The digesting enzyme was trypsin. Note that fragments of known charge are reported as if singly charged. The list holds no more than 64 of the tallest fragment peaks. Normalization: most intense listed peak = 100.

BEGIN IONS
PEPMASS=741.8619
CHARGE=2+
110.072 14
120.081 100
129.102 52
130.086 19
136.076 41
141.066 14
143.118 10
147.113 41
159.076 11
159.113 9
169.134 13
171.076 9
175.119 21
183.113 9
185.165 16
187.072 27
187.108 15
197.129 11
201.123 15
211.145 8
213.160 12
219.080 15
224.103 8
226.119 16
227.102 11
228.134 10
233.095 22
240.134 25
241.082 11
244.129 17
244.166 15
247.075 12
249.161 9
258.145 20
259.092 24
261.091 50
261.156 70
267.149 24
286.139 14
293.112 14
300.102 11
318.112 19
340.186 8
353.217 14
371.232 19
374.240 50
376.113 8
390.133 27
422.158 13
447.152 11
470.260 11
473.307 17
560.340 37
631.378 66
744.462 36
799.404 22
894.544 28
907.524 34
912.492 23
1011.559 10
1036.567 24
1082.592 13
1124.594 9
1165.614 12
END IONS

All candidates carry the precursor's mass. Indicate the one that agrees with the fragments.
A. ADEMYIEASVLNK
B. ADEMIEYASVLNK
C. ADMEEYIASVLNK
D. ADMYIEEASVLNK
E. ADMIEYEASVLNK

It's C: ADMEEYIASVLNK. Matched fragment ions of the b and y series: 9 for A, 9 for B, 13 for C, 9 for D and 9 for E.

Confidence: 0.99
Identified fragments: y1-H2O+ at 129.10 | y1-NH3+ at 130.09 | immonium Y at 136.08 | y1+ at 147.11 | a2+ at 159.08 | b2+ at 187.07 | int(ASV-H2O) at 240.13 | y2-NH3+ at 244.13 | int(ASV) at 258.15 | y2+ at 261.16 | b3-H2O+ at 300.10 | b3+ at 318.11 | int(IASV) at 371.23 | y3+ at 374.24 | int(MEE) at 390.13 | int(EEY) at 422.16 | b4+ at 447.15 | y4+ at 473.31 | y5+ at 560.34 | y6+ at 631.38 | y7+ at 744.46 | y8+ at 907.52 | y9+ at 1036.57 | y10+ at 1165.61